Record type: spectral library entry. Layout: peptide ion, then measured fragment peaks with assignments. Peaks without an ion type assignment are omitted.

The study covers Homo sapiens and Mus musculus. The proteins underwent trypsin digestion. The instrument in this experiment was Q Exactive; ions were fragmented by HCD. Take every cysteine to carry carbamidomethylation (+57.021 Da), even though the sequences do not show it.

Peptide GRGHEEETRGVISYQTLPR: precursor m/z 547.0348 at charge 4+
175.119 : 30 y1
187.144 : 27 int(TL-CO)
197.129 : 9 int(TL-H2O)
215.140 : 21 int(TL)
255.146 : 16 y2-NH3
272.172 : 100 y2
385.257 : 13 y3
408.211 : 14 b4
470.236 : 10 b13(3+)
486.304 : 57 y4
597.340 : 25 y5-NH3
604.793 : 26 b11(2+)
614.366 : 28 y5
661.335 : 28 b12(2+)
695.846 : 34 b13-H2O(2+)
696.345 : 35 b13-NH3(2+)
704.851 : 49 b13(2+)
786.384 : 24 b14(2+)
Probability: 99%

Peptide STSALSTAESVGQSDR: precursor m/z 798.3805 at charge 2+
159.077 : 8 int(SA)
171.077 : 6 b2-H2O
175.119 : 37 y1
189.087 : 15 b2
216.098 : 10 int(QS)
258.109 : 35 b3-H2O
272.161 : 11 int(SAL)
329.145 : 53 b4-H2O
347.156 : 26 b4
377.179 : 6 y3
432.244 : 6 a5
442.230 : 13 b5-H2O
460.239 : 6 b5
505.236 : 5 y4
562.257 : 39 y5
661.320 : 15 y6
748.361 : 34 y7
877.401 : 45 y8
948.441 : 46 y9
1049.486 : 46 y10
1118.511 : 9 y11-H2O
1136.520 : 100 y11
Probability: 99%